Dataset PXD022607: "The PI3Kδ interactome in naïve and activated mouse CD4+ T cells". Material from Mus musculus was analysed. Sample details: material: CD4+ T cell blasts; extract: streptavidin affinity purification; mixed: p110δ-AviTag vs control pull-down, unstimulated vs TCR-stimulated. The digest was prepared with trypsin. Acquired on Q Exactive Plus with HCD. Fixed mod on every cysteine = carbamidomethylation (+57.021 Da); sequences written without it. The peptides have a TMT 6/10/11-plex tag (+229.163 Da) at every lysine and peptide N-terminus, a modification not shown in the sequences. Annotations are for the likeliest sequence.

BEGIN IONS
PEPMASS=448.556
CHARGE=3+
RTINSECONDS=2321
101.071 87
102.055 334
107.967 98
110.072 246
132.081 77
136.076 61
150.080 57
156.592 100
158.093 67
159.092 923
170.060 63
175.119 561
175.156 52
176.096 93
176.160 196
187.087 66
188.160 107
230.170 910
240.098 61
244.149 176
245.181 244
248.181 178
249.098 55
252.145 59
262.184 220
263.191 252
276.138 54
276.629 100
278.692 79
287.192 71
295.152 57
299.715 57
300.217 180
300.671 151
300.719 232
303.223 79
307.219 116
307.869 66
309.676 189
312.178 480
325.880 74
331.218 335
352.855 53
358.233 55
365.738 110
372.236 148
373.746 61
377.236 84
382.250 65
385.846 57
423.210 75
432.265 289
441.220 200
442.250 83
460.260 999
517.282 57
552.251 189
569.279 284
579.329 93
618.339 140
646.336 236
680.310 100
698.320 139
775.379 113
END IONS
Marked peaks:
| m/z | ion |
|---|---|
| 101.071 | Q immonium |
| 102.055 | E immonium |
| 110.072 | H immonium |
| 156.592 | y(2)++ |
| 158.093 | y(1)-NH3+ |
| 159.092 | W immonium |
| 175.119 | y(1)+ |
| 230.170 | cleaved tag |
| 276.138 | y(4)-H2O++ |
| 276.629 | y(4)-NH3++ |
| 295.152 | y(2)-NH3+ |
| 303.223 | a(1)+ |
| 312.178 | y(2)+ |
| 331.218 | b(1)+ |
| 423.210 | y(3)-H2O+ |
| 432.265 | a(2)+ |
| 441.220 | y(3)+ |
| 442.250 | b(2)-H2O+ |
| 460.260 | b(2)+ |
| 552.251 | y(4)-NH3+ |
| 569.279 | y(4)+ |
| 618.339 | a(3)+ |
| 646.336 | b(3)+ |
| 680.310 | y(5)-H2O+ |
| 698.320 | y(5)+ |
| 775.379 | b(4)+ |
Matches:
  TEWEQEHR: very strong
Mods: only the fixed ones; Chemical formula: C55[13C]4H87N16[15N]O19; Calculated monoisotopic mass: 1342.6469 Da; Bond coverage: 7 of 7; Taxon: Mus musculus; Observed mass: 1342.646 Da